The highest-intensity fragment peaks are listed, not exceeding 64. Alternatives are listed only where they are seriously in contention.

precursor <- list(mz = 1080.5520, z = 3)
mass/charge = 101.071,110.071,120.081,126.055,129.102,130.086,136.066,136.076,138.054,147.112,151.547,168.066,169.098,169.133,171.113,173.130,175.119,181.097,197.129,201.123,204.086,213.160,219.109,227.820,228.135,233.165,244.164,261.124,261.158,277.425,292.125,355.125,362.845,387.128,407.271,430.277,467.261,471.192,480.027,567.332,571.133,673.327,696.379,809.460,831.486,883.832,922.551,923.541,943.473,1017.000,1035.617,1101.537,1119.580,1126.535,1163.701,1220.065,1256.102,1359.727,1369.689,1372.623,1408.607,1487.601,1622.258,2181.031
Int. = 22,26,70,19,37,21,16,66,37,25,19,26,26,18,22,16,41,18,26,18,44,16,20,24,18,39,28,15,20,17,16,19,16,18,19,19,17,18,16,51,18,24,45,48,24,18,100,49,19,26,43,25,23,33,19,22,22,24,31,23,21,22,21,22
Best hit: FLSDANGLHLFQMGTDSQNQILLEHAALR
Confidence in the match: 90%
Runners-up: none found
Modified residues: none
Calculated mass: 3238.6193 Da
Precursor error: +4.6 ppm
Intensity explained: 31%
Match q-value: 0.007
Taxon: Homo sapiens
Observed mass: 3238.634 Da
Order not shown by the fragments: F1-L2, S3-N19, A26-L28
Fragment ions: 101.071 is Imm-Q | 110.071 is Imm-H | 120.081 is Imm-F | 175.119 is y1 | 233.165 is a2 | 261.158 is b2 | 430.277 is y4 | 567.332 is y5 | 696.379 is y6 | 809.460 is y7 | 922.551 is y8 | 1035.617 is y9 | 1163.701 is y10

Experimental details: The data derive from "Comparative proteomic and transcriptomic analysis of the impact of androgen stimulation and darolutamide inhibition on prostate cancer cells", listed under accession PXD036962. Sampled organism(s): Homo sapiens. Experimental condition: strain: VCaP; material: prostate cancer cell line. Enzymatic digestion was performed using trypsin. For these measurements the instrument was Q Exactive Plus and fragmentation was done by HCD.